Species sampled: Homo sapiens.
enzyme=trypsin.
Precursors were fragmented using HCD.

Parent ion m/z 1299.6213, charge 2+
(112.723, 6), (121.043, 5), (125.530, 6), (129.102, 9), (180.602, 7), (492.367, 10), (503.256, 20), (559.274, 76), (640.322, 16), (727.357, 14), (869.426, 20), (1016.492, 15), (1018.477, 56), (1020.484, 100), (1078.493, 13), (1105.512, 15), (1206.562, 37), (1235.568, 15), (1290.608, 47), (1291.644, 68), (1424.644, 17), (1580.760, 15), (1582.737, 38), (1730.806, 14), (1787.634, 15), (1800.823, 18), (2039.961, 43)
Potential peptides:
- VSKEDPAAAFSAAFTSPGSHHANGNK (confidence 90%)
Mods: none | Molecular formula: C112H168N34O38 | Error: +0.8 ppm | Intensity explained: 78% | Protein match: Vasculin-like protein 1 (GPBP1L1, Q9HC44) | Position in protein: 201-226 | Taxon: Homo sapiens | Precursor neutral mass: 2597.228 Da
Ions assigned: 129.102 [y1-H2O], 503.256 [y5], 559.274 [b5], 640.322 [y6], 727.357 [b7], 869.426 [b9], 1016.492 [b10], 1018.477 [y10], 1020.484 [y21 2+], 1105.512 [y11], 1206.562 [y12], 1290.608 [prec-H2O 2+], 1424.644 [y14], 1580.760 [b16], 1582.737 [y16], 1800.823 [y18], 2039.961 [y21]